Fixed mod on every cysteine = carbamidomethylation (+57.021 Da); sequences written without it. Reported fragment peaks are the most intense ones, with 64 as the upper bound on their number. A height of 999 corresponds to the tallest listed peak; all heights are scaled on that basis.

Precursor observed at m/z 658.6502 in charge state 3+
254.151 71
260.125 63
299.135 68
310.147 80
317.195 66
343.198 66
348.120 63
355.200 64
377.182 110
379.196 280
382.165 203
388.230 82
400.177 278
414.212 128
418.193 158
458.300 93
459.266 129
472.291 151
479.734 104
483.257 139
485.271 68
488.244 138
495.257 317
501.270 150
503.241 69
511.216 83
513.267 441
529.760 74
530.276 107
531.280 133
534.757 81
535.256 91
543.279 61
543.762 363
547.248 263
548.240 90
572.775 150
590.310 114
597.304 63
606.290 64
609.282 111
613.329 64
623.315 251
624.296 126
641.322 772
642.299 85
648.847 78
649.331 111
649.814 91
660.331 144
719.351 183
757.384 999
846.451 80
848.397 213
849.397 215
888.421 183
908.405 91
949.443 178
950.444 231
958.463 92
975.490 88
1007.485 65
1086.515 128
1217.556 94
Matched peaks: y7 (888.421); b10 (1086.515); b9 (958.463)
Peptide matches:
#1 AIEDVLADMQKPEPM[Oxidation]DR, probability 50%
#2 LNHHPVQMQMPIGAEDR with an M+1 precursor, probability 25%
#3 anything else, probability 25%
Another sequence also explains some of the peaks.
Neutral mass: 1972.929 Da

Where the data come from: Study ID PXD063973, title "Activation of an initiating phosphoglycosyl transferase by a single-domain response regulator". Taxon: Myxococcus xanthus DK 1622. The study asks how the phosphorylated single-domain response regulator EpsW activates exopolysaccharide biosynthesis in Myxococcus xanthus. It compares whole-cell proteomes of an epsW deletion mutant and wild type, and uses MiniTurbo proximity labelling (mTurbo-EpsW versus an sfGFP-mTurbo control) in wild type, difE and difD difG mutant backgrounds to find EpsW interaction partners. Sample details: strain: DK1622 background; material: cells. The digestion used trypsin. Mass spectrometer: Orbitrap Exploris 480. Fragmentation method: HCD.